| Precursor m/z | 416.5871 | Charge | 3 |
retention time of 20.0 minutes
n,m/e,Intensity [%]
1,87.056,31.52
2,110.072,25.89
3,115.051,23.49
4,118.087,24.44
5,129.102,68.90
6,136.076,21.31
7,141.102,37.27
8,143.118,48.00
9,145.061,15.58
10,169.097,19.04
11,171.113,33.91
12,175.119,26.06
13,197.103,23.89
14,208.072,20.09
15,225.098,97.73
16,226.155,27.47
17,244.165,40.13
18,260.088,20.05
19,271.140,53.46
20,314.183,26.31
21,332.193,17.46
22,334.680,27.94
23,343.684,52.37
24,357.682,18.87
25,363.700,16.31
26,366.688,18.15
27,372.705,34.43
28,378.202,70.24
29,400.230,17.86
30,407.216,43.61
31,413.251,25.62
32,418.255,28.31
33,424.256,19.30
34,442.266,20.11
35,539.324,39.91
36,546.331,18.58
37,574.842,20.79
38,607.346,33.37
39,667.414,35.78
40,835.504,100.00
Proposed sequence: VAK[GG]PAPKPTPK
Reliability: high, 99%
PTMs: a diglycine remnant of ubiquitin on K3
Monoisotopic mass: 1246.7398 Da
Error: -0.2 ppm
Bonds covered: 6 of 10
Neutral mass: 1246.739 Da
Cleavage: one end was not made by the enzyme
Residues whose order the peaks leave open: P4-A5, P6-K7, P8-T9, P10-K11
Peak assignments: 835.50 = y8; 129.10 = y1-H2O; 143.12 = a2; 244.17 = y2; 539.32 = y9²⁺; 667.41 = y6; 171.11 = b2; 418.26 = y8²⁺; 226.16 = y2-H2O; 413.25 = b3; 574.84 = y10²⁺; 442.27 = y4; 424.26 = y4-H2O

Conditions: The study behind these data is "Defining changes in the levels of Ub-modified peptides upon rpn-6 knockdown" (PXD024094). Taxon: Caenorhabditis elegans. Study of how proteasome loss changes ubiquitinated peptides in young adult Caenorhabditis elegans. Day-5 adult worms were fed control vector RNAi or rpn-6 RNAi, and diGly-modified peptides were enriched and quantified label-free. Worms lysed in urea, trypsin digested, diGly (K-ε-GG) antibody enrichment of Ub-peptides, C18 StageTip cleanup, label-free LC-MS/MS on Q Exactive Plus. Recorded for this sample: material: whole worms; genotype: wild type; time: day 5 of adulthood; extract: diGly (K-ε-GG) peptide enrichment; treatment: rpn-6 RNAi. enzyme=trypsin. Method used for fragmentation: HCD.